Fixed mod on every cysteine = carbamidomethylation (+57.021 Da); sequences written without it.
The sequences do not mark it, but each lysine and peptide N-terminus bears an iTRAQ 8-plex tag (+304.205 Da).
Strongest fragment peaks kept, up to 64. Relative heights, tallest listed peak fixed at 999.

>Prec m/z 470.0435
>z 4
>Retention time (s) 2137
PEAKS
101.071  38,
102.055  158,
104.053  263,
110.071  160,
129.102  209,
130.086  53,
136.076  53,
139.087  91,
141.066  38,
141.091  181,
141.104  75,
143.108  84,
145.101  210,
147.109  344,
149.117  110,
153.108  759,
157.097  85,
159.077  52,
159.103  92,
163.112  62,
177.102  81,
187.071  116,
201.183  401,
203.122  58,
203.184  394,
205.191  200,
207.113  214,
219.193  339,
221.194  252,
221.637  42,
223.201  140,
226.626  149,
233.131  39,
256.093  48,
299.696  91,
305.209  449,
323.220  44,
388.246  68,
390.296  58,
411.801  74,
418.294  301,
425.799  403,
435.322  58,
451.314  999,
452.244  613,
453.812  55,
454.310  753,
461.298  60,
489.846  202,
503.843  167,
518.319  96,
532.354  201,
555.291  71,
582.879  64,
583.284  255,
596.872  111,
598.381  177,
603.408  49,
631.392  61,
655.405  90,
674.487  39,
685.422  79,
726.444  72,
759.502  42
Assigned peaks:
| m/z | ion |
|---|---|
| 102.055 | imm. E |
| 299.696 | y2^2 |
| 305.209 | intact tag |
| 390.296 | a1 |
| 418.294 | b1 |
| 425.799 | b2^2 |
| 451.314 | y1 |
| 454.310 | b3^2 |
| 503.843 | b4^2 |
| 532.354 | b5^2 |
| 596.872 | b6^2 |
| 598.381 | y2 |
| 631.392 | b7-18^2 |
Top hit: LKGVGESFK (prob. 99%)
Error: -5.4 ppm | Cleavages seen: 8 of 8 | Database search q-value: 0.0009 | Measured neutral mass: 1876.145 Da

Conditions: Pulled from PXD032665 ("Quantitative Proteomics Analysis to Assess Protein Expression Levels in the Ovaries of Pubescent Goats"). In terms of species, the sample is from Capra hircus. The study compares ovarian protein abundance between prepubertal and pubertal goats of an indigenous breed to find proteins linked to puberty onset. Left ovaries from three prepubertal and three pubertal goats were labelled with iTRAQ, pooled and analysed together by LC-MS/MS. Sample details: strain: Anhui white goat; material: ovary; itraq mix: prepubertal and pubertal ovaries. Proteins were cut into peptides with trypsin. The spectra were recorded on Q Exactive HF.